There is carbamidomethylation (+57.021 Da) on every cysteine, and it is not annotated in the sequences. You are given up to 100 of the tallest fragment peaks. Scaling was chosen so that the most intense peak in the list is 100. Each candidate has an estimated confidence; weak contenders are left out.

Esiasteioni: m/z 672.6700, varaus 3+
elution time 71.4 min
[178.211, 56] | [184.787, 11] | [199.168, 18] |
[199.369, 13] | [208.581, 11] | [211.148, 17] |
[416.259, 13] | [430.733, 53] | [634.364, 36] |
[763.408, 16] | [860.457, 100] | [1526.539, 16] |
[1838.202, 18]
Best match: VADGEDLDDLLPEAFAVAR
Conf.: tentative
Identified fragments:
* 416.259 = y4+
* 430.733 = y8++
* 634.364 = y6+
* 763.408 = y7+
* 860.457 = y8+

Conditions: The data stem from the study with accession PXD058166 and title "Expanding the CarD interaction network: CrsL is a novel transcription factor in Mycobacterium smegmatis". The sample was sourced from Mycolicibacterium smegmatis. Sample details: material: cells; genotype: CarD-FLAG; treatment: anhydrotetracycline induction; dose: 1 ng/mL anhydrotetracycline; time: stationary phase (24 h); medium: Middlebrook 7H9 with 0.2% glycerol and 0.05% Tween 80; extract: anti-FLAG immunoprecipitation eluate. Proteins were digested with trypsin. The peptide ions were fragmented by HCD; the mass spectrometer was Orbitrap Fusion Lumos.